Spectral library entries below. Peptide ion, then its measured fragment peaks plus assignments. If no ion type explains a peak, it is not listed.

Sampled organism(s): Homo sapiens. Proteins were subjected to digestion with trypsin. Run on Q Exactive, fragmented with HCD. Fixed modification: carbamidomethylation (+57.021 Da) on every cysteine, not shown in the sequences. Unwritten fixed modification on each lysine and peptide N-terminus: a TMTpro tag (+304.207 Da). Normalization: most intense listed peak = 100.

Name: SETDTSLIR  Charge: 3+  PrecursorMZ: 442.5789
BEGIN PEAKS
MZ=102.055; y=41; id=imm(E)
MZ=112.087; y=7; id=imm(R-NH3)
MZ=158.092; y=19; id=y1-NH3
MZ=161.092; y=6; id=internal TS-CO
MZ=171.076; y=39; id=internal TS-H2O
MZ=173.129; y=19; id=internal SL-CO
MZ=175.119; y=100; id=y1
MZ=189.087; y=19; id=internal TS
MZ=199.071; y=41; id=internal TD-H2O
MZ=199.180; y=15; id=internal LI-CO
MZ=201.123; y=12; id=internal SL
MZ=217.082; y=15; id=internal TD
MZ=227.175; y=5; id=internal LI
MZ=271.176; y=31; id=y2-NH3
MZ=288.202; y=52; id=y2
MZ=305.214; y=36; id=intact tag
MZ=364.251; y=23; id=a1
MZ=384.261; y=8; id=y3-NH3
MZ=392.246; y=92; id=b1
MZ=401.286; y=53; id=y3
MZ=470.307; y=7; id=y4-H2O
MZ=488.319; y=90; id=y4
MZ=493.293; y=35; id=a2
MZ=503.277; y=11; id=b2-H2O
MZ=521.289; y=81; id=b2
MZ=589.366; y=59; id=y5
MZ=594.340; y=5; id=a3
MZ=604.325; y=21; id=b3-H2O
MZ=622.337; y=15; id=b3
MZ=686.382; y=21; id=y6-H2O
MZ=704.393; y=28; id=y6
MZ=719.352; y=6; id=b4-H2O
MZ=737.362; y=24; id=b4
MZ=787.428; y=7; id=y7-H2O
END PEAKS
Match probability: 99%

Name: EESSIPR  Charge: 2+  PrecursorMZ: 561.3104
BEGIN PEAKS
MZ=102.055; y=11; id=imm(E)
MZ=112.087; y=21; id=imm(R-NH3)
MZ=157.109; y=5; id=y1-H2O
MZ=158.093; y=22; id=y1-NH3
MZ=175.119; y=61; id=y1
MZ=254.161; y=6; id=y2-H2O
MZ=255.145; y=100; id=y2-NH3
MZ=272.172; y=78; id=y2
MZ=305.215; y=11; id=intact tag
MZ=368.230; y=5; id=y3-NH3
MZ=385.256; y=18; id=y3
MZ=434.258; y=23; id=b1
MZ=472.288; y=15; id=y4
MZ=535.306; y=5; id=a2
MZ=559.321; y=57; id=y5
MZ=563.302; y=17; id=b2
MZ=632.323; y=9; id=b3-H2O
MZ=650.332; y=24; id=b3
MZ=670.351; y=6; id=y6-H2O
MZ=688.363; y=41; id=y6
MZ=709.368; y=16; id=a4
MZ=719.354; y=33; id=b4-H2O
MZ=737.364; y=62; id=b4
MZ=822.455; y=11; id=a5
MZ=832.435; y=6; id=b5-H2O
MZ=850.450; y=14; id=b5
END PEAKS
Match probability: 99%

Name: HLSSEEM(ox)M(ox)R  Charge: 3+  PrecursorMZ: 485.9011
BEGIN PEAKS
MZ=102.055; y=5; id=imm(E)
MZ=110.072; y=32; id=imm(H)
MZ=112.087; y=3; id=imm(R-NH3)
MZ=147.076; y=2; id=internal SS-CO
MZ=157.061; y=2; id=internal SS-H2O
MZ=158.092; y=5; id=y1-NH3
MZ=173.128; y=2; id=internal LS-CO
MZ=175.071; y=2; id=internal SS
MZ=175.119; y=12; id=y1
MZ=189.087; y=2; id=internal SE-CO
MZ=201.123; y=3; id=internal LS
MZ=217.082; y=4; id=internal SE
MZ=221.640; y=36; id=b1^2
MZ=258.156; y=5; id=y2-CH4SO
MZ=259.093; y=2; id=internal EE
MZ=278.182; y=5; id=b2^2
MZ=305.214; y=21; id=intact tag
MZ=312.693; y=8; id=b3-H2O^2
MZ=321.698; y=9; id=b3^2
MZ=322.155; y=2; id=y2
MZ=346.124; y=2; id=internal SEE
MZ=356.209; y=3; id=b4-H2O^2
MZ=365.215; y=2; id=b4^2
MZ=405.191; y=5; id=y3-CH4SO
MZ=414.278; y=41; id=a1
MZ=420.731; y=2; id=b5-H2O^2
MZ=429.735; y=2; id=b5^2
MZ=442.273; y=100; id=b1
MZ=534.234; y=7; id=y4-CH4SO
MZ=555.358; y=4; id=b2
MZ=642.392; y=2; id=b3
MZ=663.277; y=4; id=y5-CH4SO
MZ=750.310; y=9; id=y6-CH4SO
MZ=837.341; y=11; id=y7-CH4SO
END PEAKS
Match probability: 99%

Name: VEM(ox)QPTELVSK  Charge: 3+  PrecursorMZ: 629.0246
BEGIN PEAKS
MZ=101.071; y=12; id=imm(Q)
MZ=102.055; y=6; id=imm(E)
MZ=171.113; y=13; id=internal PT-CO
MZ=181.097; y=33; id=internal PT-H2O
MZ=199.108; y=13; id=internal PT
MZ=213.087; y=7; id=internal TE-H2O
MZ=215.139; y=3; id=internal EL-CO
MZ=231.098; y=4; id=internal TE
MZ=243.134; y=3; id=internal EL
MZ=259.075; y=5; id=internal EM(ox)-H2O
MZ=276.101; y=6; id=internal M(ox)Q
MZ=277.085; y=10; id=internal EM(ox)
MZ=305.214; y=16; id=intact tag
MZ=310.139; y=20; id=internal PTE-H2O
MZ=328.150; y=14; id=internal PTE
MZ=376.288; y=13; id=a1
MZ=404.283; y=45; id=b1
MZ=441.234; y=5; id=internal PTEL
MZ=451.320; y=34; id=y1
MZ=505.329; y=3; id=a2
MZ=533.325; y=56; id=b2
MZ=538.352; y=100; id=y2
MZ=616.363; y=15; id=b3-CH4SO
MZ=637.420; y=35; id=y3
MZ=680.360; y=40; id=b3
MZ=744.420; y=26; id=b4-CH4SO
MZ=750.504; y=11; id=y4
MZ=780.423; y=12; id=a4
MZ=808.419; y=71; id=b4
MZ=879.544; y=4; id=y5
MZ=1135.563; y=6; id=b7
END PEAKS
Match probability: 99%

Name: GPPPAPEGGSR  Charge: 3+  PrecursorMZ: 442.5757
BEGIN PEAKS
MZ=112.087; y=3; id=imm(R-NH3)
MZ=141.102; y=2; id=internal PA-CO
MZ=158.092; y=5; id=y1-NH3
MZ=169.097; y=1; id=internal PA
MZ=175.119; y=8; id=y1
MZ=195.113; y=1; id=internal PP
MZ=199.108; y=7; id=internal PE-CO
MZ=227.103; y=5; id=internal PE
MZ=245.124; y=2; id=y2-NH3
MZ=266.150; y=1; id=internal PPA
MZ=284.124; y=1; id=internal PEG
MZ=301.647; y=4; id=y6^2
MZ=305.214; y=5; id=intact tag
MZ=334.241; y=3; id=a1
MZ=358.183; y=1; id=y4-H2O
MZ=359.167; y=3; id=y4-NH3
MZ=362.235; y=100; id=b1
MZ=363.204; y=2; id=internal PPPA
MZ=376.193; y=16; id=y4
MZ=459.288; y=8; id=b2
MZ=487.226; y=2; id=y5-H2O
MZ=505.236; y=10; id=y5
MZ=528.346; y=2; id=a3
MZ=584.279; y=2; id=y6-H2O
MZ=585.261; y=3; id=y6-NH3
MZ=602.289; y=19; id=y6
MZ=673.325; y=3; id=y7
MZ=770.379; y=7; id=y8
END PEAKS
Match probability: 99%

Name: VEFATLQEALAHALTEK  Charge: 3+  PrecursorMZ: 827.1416
BEGIN PEAKS
MZ=101.071; y=20; id=imm(Q)
MZ=102.056; y=8; id=imm(E)
MZ=110.072; y=100; id=imm(H)
MZ=120.081; y=43; id=imm(F)
MZ=181.109; y=17; id=internal AH-CO
MZ=209.104; y=38; id=internal AH
MZ=215.139; y=9; id=internal TL
MZ=230.114; y=18; id=internal QE-CO
MZ=242.150; y=15; id=internal LQ
MZ=258.109; y=22; id=internal QE
MZ=280.141; y=15; id=internal AHA
MZ=305.214; y=26; id=intact tag
MZ=322.188; y=10; id=internal LAH
MZ=329.146; y=11; id=internal QEA
MZ=376.289; y=12; id=a1
MZ=404.283; y=31; id=b1
MZ=451.320; y=62; id=y1
MZ=501.800; y=11; id=y6^2
MZ=533.326; y=29; id=b2
MZ=580.363; y=21; id=y2
MZ=680.394; y=29; id=b3
MZ=681.410; y=53; id=y3
MZ=751.432; y=50; id=b4
MZ=794.496; y=45; id=y4
MZ=834.470; y=31; id=b5-H2O
MZ=843.461; y=8; id=b13^2
MZ=852.480; y=61; id=b5
MZ=865.533; y=39; id=y5
MZ=947.555; y=13; id=b6-H2O
MZ=965.564; y=30; id=b6
MZ=1002.594; y=22; id=y6
MZ=1073.629; y=11; id=y7
MZ=1093.623; y=11; id=b7
MZ=1222.668; y=15; id=b8
MZ=1293.704; y=17; id=b9
MZ=1406.791; y=10; id=b10
MZ=1477.820; y=9; id=b11
END PEAKS
Match probability: 99%